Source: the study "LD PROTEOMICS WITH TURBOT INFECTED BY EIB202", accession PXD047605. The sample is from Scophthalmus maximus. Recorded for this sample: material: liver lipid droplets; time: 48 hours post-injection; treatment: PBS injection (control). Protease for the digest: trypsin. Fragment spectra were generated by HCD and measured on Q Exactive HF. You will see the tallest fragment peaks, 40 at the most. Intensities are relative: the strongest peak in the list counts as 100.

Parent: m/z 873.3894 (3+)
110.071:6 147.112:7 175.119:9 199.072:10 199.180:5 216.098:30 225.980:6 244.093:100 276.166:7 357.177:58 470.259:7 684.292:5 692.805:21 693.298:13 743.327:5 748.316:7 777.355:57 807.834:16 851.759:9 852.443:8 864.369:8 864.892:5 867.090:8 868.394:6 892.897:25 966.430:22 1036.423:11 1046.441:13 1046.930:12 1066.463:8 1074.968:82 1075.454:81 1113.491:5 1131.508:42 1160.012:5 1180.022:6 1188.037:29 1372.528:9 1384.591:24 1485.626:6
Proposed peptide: (cam)-GEILGC(cam)FGLTEPNHGSDPSGMETR
Assignment confidence: 65%
Other possibilities: GE(cam)ILGC(cam)FGLTEPNHGSDPSGMETR, probability 10%
The fragments leave the site open.
Observed mass: 2617.146 Da
Assigned peaks (top candidate):
y1+	175.119
y2+	276.166
y7+	777.355
y10+	1036.423
y13+	1384.591
y13++	692.805
y15++	807.834
y17++	892.897
y18++	966.430
y19++	1046.441
y20++	1074.968
y21++	1131.508
y22++	1188.037
b2+	244.093
b3+	357.177
b4+	470.259
y13-NH3++	684.292
y14-H2O++	748.316
a2+	216.098
imm. H	110.071